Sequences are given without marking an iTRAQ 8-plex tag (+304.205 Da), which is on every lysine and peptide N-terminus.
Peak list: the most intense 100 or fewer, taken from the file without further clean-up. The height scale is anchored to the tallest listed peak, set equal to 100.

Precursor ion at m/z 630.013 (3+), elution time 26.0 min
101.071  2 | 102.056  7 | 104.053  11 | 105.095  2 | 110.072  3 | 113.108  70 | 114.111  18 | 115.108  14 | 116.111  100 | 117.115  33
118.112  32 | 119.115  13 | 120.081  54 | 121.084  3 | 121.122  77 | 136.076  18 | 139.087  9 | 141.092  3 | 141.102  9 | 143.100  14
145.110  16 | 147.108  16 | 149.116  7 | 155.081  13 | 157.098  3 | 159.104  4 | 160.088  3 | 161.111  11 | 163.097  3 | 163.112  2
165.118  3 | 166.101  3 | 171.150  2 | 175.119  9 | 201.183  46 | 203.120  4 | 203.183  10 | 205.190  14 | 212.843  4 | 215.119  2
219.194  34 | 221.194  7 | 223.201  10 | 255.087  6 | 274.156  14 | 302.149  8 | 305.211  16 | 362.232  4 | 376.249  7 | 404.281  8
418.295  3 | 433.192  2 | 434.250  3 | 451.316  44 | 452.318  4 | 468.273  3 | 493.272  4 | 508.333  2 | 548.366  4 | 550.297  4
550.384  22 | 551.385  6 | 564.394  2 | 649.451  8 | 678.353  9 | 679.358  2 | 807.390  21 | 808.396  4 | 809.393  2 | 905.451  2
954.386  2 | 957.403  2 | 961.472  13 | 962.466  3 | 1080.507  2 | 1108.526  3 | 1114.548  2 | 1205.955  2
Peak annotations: y1 = 451.316 | y2 = 550.384 | y3 = 649.451 | b1 = 362.232 | b2 = 493.272 | b3 = 550.297 | b4 = 678.353 | b5 = 807.390 | b7 = 961.472 | b8 = 1108.526 | int(PGF) = 302.149 | imm. Q = 101.071 | imm. E = 102.056 | imm. M = 104.053 | intact tag = 305.211 | tag reporter = 113.108 | tag reporter = 114.111 | tag reporter = 115.108 | tag reporter = 116.111 | tag reporter = 117.115 | tag reporter = 118.112 | tag reporter = 119.115 | tag reporter = 121.122 | y1 isotope = 452.318 | y2 isotope = 551.385 | b4 isotope = 679.358 | b5 isotope = 808.396 | b5 2nd isotope = 809.393
Proposed peptides: {"GMGQEPGFMVVK": "99%"}
Modifications: only the fixed ones; Molecular formula: C70[13C]14H138N20[15N]2O22S2; Theoretical neutral mass: 1887.0208 Da; Explained intensity: 57%; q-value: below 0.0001; Neutral mass: 1887.017 Da

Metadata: Origin (species): Acanthochromis polyacanthus. The sample: material: whole brain; time: juvenile, 5 weeks old; extract: protein, tryptic peptides, SCX fractionated; mixed channels: control and elevated CO2 (short-term, long-term, inter-generational) for sensitive and tolerant parental phenotypes. Digested with trypsin. Data were collected on Q Exactive HF.